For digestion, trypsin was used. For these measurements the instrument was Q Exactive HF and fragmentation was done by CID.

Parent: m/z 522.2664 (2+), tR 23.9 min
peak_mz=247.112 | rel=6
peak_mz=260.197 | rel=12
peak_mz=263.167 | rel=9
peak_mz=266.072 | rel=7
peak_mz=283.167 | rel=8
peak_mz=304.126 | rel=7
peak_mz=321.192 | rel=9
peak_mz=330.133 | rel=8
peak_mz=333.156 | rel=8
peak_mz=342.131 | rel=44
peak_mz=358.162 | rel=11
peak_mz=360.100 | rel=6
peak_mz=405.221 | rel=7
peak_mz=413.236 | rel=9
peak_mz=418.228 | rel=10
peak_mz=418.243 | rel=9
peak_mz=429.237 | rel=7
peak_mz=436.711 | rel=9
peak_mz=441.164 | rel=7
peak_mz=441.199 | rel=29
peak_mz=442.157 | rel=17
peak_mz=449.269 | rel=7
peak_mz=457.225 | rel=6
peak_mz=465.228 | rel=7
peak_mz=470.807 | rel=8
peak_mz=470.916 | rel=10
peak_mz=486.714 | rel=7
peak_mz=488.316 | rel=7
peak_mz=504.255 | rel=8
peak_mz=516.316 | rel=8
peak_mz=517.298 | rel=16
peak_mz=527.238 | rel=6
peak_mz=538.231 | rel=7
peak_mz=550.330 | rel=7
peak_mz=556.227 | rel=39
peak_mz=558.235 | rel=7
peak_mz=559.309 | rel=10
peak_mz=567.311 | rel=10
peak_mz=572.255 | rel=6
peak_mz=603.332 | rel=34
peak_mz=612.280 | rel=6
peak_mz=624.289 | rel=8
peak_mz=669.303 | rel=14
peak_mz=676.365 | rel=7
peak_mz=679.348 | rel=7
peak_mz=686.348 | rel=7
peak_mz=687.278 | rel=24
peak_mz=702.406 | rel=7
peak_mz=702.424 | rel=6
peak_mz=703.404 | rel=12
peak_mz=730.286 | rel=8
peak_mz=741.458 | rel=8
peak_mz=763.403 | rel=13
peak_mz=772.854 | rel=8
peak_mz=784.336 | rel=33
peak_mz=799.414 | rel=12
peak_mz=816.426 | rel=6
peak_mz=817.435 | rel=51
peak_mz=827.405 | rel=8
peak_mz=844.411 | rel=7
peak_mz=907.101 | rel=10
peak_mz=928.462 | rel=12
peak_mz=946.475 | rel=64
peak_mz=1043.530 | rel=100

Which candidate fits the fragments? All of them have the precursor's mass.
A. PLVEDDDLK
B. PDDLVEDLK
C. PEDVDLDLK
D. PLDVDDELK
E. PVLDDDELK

Option C: PEDVDLDLK.

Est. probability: 99%
Fragment annotation:
1043.530 → precursor
946.475 → y8
817.435 → y7
342.131 → b3
556.227 → b5
603.332 → y5
784.336 → b7
441.199 → b4
669.303 → b6
260.197 → y2
799.414 → y7-H2O
928.462 → y8-H2O
330.133 → DVD internal
465.228 → y8-NH3++
702.406 → y6
488.316 → y4